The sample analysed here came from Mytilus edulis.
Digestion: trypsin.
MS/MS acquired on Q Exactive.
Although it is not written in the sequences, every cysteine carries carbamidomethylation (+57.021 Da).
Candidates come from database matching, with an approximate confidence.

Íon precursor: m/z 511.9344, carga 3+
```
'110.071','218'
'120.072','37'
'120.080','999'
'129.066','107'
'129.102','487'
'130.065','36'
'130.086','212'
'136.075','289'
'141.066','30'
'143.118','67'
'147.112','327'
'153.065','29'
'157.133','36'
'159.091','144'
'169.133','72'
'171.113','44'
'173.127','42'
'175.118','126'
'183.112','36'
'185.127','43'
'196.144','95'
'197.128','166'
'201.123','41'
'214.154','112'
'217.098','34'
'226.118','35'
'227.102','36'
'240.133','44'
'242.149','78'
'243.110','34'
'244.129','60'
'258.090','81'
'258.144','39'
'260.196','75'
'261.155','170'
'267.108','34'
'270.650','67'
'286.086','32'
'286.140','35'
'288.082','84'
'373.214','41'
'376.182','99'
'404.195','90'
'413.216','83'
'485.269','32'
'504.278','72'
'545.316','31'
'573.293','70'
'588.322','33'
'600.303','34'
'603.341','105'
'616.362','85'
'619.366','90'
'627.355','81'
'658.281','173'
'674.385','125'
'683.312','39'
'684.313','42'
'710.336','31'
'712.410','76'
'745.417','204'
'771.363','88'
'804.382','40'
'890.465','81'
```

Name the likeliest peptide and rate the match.
1) QLFDDGLAAVKDNK [very high, 99%]

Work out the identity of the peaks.
120.080 = immonium F, 129.102 = y_1-H2O, 130.086 = y_1-NH3, 143.118 = int(GL-CO), 147.112 = y_1, 157.133 = int(LA-CO), 171.113 = int(GL), 185.127 = int(LA), 214.154 = a_2, 242.149 = b_2, 244.129 = y_2-NH3, 261.155 = y_2, 286.140 = int(DGL), 288.082 = int(DDG), 373.214 = y_7^2+, 376.182 = y_3, 504.278 = y_4, 573.293 = y_11^2+, 603.341 = y_5, 658.281 = b_6-H2O, 674.385 = y_6, 745.417 = y_7, 771.363 = b_7-H2O

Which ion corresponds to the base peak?
The annotation at m/z 120.080 is immonium F, which stands for the immonium ion of phenylalanine.

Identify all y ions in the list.
y1, y2, y3, y4, y5, y6, y7 and y11.

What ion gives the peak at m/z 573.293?
m/z 573.293 is labelled y_11^2+, which refers to the last 11 residues (DDGLAAVKDNK), charge 2+.

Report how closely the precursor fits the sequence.
Theory gives m/z 511.9351; the error is then -1.4 ppm.